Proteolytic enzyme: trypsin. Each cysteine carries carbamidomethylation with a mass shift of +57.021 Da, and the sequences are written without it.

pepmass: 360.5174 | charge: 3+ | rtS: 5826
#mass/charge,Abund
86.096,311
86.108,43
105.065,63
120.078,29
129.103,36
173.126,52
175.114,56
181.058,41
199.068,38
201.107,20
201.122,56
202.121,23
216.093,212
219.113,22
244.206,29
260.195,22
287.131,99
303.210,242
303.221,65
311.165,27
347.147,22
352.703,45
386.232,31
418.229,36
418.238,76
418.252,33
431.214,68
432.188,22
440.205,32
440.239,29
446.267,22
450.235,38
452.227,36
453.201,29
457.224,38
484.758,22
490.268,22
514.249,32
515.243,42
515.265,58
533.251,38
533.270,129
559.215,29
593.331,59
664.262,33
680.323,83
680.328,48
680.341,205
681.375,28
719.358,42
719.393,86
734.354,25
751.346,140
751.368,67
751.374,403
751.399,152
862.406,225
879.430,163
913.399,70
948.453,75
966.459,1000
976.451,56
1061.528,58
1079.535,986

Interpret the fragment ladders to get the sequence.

The precursor is at m/z 360.5174, its charge is 3+, and its neutral mass is 1078.530 Da.

Starting from water plus a proton (19.018), the y series reads from the C-terminus:
y2 303.210: +284.192 = possibly K + R (order not shown)
y3 418.238: +115.028 = D
y4 533.270: +115.032 = D
y5 680.341: +147.071 = F
y6 751.374: +71.033 = A
y7 879.430: +128.056 = Q
y8 966.459: +87.029 = S
The last y ion falls 113.08 short of MH+, which corresponds to L/I

These steps get as far as LSQAFDD(284.192 Da), leaving the gaps open. L is written for L/I.

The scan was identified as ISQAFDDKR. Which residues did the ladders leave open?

284.192: KR, 284.196 by calculation
Calculated mass 1078.541 Da; observed 1078.530 Da.

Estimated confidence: 0.99
Peak assignments: y2 (303.210) | y3 (418.238) | y4 (533.270) | y5 (680.341) | y6 (751.374) | y7 (879.430) | y8 (966.459) | b2 (201.122) | y3-NH3²⁺ (201.107) | y4-H2O (515.265) | y6-NH3 (734.354) | y7-NH3 (862.406) | y7-H2O²⁺ (431.214) | y8-H2O (948.453) | b3-H2O (311.165) | a2 (173.126) | internal AF (219.113) | imm(L/I) (86.096) | imm(F) (120.078)